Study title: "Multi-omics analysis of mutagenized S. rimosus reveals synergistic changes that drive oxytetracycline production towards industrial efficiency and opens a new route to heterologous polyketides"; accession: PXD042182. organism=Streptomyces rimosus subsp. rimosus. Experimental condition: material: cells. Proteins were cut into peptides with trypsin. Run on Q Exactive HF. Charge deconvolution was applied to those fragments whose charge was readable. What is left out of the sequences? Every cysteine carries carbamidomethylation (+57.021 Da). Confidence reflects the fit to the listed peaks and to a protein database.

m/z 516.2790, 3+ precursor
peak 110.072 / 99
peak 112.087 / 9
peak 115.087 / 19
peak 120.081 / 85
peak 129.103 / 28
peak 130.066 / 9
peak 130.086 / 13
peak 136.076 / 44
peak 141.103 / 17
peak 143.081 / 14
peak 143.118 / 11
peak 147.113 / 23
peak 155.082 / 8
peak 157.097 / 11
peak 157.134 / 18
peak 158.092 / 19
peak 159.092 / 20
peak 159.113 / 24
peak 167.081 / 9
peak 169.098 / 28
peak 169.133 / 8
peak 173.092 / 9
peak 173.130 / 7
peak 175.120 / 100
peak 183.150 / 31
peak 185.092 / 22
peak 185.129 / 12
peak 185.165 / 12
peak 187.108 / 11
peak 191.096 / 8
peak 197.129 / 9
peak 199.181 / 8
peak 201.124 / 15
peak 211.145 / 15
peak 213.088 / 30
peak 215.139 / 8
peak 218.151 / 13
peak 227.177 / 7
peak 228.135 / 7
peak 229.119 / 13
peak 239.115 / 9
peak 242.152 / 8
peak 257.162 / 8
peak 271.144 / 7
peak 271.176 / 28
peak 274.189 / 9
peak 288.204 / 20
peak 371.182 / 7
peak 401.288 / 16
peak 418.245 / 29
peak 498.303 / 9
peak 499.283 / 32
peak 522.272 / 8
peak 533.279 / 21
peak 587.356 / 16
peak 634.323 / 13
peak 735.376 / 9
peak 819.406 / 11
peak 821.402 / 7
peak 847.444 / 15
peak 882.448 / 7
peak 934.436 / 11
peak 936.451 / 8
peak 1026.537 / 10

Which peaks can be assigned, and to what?
Imm-R-NH3 = 112.087, a2 = 115.087, Imm-F = 120.081, b2 = 143.081, y1-NH3 = 158.092, y1 = 175.120, b3 = 271.144, y4 = 418.245, y5 = 533.279, y6 = 634.323, y7 = 735.376, y8 = 882.448, y9-NH3 = 936.451

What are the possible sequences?
AAQPILAFTTDAATR (confidence 0.99)

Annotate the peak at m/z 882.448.
The m/z 882.448 peak is y8, meaning the last 8 residues (FTTDAATR), charge 1+.

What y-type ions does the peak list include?
y1, y4, y5, y6, y7 and y8.

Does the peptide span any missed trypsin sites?
Count: 0.